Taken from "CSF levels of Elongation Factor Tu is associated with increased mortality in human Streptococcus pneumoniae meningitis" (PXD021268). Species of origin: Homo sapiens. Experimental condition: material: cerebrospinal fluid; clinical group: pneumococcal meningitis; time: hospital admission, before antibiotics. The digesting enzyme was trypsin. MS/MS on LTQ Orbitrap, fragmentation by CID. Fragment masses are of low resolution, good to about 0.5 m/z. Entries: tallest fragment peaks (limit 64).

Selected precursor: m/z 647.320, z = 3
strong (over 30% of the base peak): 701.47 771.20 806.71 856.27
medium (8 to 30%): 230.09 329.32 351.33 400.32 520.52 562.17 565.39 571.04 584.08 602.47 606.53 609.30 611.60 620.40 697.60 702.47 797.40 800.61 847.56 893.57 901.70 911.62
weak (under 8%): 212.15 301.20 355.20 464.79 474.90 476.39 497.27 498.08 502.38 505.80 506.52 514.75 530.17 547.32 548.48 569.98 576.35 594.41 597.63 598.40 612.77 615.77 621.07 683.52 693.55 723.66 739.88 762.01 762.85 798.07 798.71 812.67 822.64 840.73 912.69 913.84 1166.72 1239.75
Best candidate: (+57.02)-GDVAFVKHQTVPQNTGGK [0.80]; GD(+57.02)VAFVKHQTVPQNTGGK [0.05]
Protein's organism: Homo sapiens
Precursor neutral mass: 1938.938 Da
Fragment assignments (first sequence): 476.39: y5 | 701.47: y7 | 351.33: y7 2+ | 800.61: y8 | 901.70: y9 | 1166.72: y11 | 584.08: y11 2+ | 697.60: y13 2+ | 771.20: y14 2+ | 806.71: y15 2+ | 856.27: y16 2+ | 913.84: y17 2+ | 230.09: b2 | 329.32: b3 | 400.32: b4 | 547.32: b5 | 911.62: b8 | 520.52: b9 2+ | 571.04: b10 2+ | 1239.75: b11 | 620.40: b11 2+ | 840.73: b15 2+ | 683.52: y7-H2O | 762.01: y14-H2O 2+ | 212.15: b2-H2O | 893.57: b8-H2O | 562.17: b10-H2O 2+ | 611.60: b11-H2O 2+ | 301.20: a3 | 548.48: b5 isotope | 702.47: y7 isotope | 912.69: b8 isotope